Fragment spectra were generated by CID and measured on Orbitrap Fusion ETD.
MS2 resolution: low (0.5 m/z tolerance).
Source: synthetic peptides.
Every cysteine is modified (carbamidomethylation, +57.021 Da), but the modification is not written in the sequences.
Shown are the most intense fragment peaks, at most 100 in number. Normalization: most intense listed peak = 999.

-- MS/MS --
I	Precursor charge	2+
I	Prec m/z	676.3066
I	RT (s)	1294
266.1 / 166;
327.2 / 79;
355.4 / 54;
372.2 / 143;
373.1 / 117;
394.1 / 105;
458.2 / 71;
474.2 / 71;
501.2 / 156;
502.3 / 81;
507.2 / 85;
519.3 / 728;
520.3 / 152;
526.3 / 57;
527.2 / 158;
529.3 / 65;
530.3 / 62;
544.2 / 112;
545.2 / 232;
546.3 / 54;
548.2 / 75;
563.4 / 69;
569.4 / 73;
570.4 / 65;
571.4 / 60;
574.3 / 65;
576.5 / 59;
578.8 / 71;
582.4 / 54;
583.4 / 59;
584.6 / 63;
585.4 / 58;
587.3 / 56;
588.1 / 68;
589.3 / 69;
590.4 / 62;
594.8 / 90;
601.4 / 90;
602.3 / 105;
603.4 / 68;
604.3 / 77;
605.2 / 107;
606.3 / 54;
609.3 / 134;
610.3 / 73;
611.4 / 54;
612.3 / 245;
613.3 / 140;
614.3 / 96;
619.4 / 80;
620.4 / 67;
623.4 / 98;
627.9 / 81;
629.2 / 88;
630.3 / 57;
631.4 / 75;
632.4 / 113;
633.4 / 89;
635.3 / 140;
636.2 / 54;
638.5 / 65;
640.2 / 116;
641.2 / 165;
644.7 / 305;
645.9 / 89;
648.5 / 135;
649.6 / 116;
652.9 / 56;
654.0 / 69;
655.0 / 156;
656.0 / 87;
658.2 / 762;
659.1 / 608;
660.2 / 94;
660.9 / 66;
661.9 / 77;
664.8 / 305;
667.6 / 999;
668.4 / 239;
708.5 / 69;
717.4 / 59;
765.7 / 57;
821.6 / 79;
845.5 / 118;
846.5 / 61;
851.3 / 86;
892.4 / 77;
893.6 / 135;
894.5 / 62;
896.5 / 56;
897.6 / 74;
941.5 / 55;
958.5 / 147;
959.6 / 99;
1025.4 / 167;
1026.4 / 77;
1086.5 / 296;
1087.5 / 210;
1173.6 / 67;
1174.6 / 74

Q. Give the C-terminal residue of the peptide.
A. Cysteine, C.

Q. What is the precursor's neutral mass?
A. Mass (neutral) 1350.599 Da, computed as (m/z − 1.00728) × 2.

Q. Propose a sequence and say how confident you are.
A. {"QVVSSSEQLQSC": "90%"}

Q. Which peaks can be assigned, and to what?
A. y2 = 266.1, b3 = 327.2, y3 = 394.1, b5 = 501.2, y4 = 507.2, y5 = 635.3, y5 13C = 636.2, p-H2O++ = 667.6, b7 = 717.4, b8 = 845.5, b8 13C = 846.5, y7 = 851.3, b9-NH3 = 941.5, b9 = 958.5, b9 13C = 959.6, y9 = 1025.4, y9 13C = 1026.4, b10 = 1086.5, b10 13C = 1087.5, b11 = 1173.6

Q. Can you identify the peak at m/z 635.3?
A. The peak at m/z 635.3 comes from y5, that is, the last 5 residues (QLQSC), charge 1+.